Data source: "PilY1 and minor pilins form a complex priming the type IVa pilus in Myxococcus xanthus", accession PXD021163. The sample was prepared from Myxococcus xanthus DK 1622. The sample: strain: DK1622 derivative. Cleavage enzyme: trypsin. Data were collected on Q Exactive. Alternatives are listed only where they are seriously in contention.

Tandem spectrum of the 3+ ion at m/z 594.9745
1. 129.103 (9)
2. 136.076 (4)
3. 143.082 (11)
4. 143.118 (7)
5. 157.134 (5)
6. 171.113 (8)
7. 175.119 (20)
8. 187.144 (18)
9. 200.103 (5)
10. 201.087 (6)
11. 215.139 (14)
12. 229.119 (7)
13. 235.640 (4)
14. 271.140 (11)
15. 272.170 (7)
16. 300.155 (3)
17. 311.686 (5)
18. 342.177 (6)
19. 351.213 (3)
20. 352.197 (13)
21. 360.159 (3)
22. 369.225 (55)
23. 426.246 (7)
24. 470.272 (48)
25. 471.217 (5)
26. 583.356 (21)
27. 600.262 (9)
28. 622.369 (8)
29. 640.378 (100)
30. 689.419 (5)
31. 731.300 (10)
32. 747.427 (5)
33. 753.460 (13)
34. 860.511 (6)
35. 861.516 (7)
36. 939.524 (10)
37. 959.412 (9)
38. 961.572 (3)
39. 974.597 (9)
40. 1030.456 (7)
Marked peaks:
y1: 175.119
y2: 272.170
y3: 369.225
y4: 470.272
y4^2+: 235.640
y5: 583.356
y6: 640.378
y7: 753.460
y9: 939.524
b2: 143.082
b3: 271.140
b4: 342.177
b5: 471.217
b6: 600.262
b7: 731.300
b9: 959.412
b10: 1030.456
y3-H2O: 351.213
y3-NH3: 352.197
y6-H2O: 622.369
y6-H2O^2+: 311.686
internal-LG-CO: 143.118
internal-LG: 171.113
internal-LT-CO: 187.144
internal-AQ: 200.103
internal-AE: 201.087
internal-LT: 215.139
internal-LD: 229.119
internal-LDA: 300.155
internal-MLD: 360.159
Putative peptide: AAQAEEMLDALGLTPPR
Chance of being right: 0.99
Modifications: none; Calculated mass: 1781.8982 Da; Explained intensity: 88%; Bonds covered: 15 of 16; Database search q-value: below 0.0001; Protein match: non-specific serine/threonine protein kinase (MXAN_1234, Q1DCY0)